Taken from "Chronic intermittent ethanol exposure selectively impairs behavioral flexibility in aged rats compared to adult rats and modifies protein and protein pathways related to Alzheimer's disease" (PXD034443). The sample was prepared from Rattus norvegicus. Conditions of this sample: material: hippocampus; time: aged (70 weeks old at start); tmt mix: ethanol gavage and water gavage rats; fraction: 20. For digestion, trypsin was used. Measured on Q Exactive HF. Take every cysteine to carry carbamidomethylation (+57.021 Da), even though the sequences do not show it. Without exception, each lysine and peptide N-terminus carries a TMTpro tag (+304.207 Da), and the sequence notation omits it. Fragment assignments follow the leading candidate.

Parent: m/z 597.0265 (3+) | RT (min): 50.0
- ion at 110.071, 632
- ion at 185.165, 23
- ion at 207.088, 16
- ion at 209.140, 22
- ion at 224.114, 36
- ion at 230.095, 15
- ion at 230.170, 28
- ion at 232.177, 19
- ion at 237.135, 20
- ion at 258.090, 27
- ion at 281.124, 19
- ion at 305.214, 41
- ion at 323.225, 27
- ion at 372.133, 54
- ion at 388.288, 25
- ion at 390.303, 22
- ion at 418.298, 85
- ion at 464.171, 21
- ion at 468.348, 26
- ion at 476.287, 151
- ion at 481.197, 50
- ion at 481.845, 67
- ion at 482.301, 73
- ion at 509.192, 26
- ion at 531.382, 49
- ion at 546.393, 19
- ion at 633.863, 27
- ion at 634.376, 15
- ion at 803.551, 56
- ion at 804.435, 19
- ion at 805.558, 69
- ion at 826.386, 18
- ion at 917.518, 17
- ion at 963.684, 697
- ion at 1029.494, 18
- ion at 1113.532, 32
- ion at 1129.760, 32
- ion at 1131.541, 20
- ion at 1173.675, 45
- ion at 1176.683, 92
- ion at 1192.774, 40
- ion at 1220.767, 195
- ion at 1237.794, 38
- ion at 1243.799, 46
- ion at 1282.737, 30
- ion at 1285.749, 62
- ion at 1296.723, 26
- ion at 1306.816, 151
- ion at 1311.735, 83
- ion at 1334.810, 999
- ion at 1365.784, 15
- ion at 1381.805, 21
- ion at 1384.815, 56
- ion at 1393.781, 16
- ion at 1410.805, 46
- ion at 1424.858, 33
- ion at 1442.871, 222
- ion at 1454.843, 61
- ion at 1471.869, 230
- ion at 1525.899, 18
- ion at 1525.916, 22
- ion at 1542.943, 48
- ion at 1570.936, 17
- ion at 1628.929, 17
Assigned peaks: {"y7+": 826.39, "b1+": 418.30, "b2+": 531.38, "b3+": 963.68, "b5+": 1220.77, "b6+": 1334.81, "b7+": 1471.87, "b8+": 1570.94, "b7-NH3+": 1454.84, "a1+": 390.30, "a5+": 1192.77, "a6+": 1306.82, "a8+": 1542.94, "internal HV-CO": 209.14, "internal PC-CO": 230.10, "internal HV": 237.14, "internal PC": 258.09, "internal PCN": 372.13, "internal PCNH": 509.19, "internal IK": 546.39, "internal KPCN": 804.44, "immonium H": 110.07, "intact tag": 305.21}
ID: IIKPCNHVLS (99%)
Chemical formula: C68[13C]14H139N17[15N]4O20S | Theoretical neutral mass: 1788.0577 Da | Mass error: -0.0 ppm | Intensity explained: 67% | Cleavages seen: 7 of 9 | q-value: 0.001 | Organism: Rattus norvegicus | Cleavage: one end was not made by the enzyme | Residues whose order the peaks leave open: P4-C5, L9-S10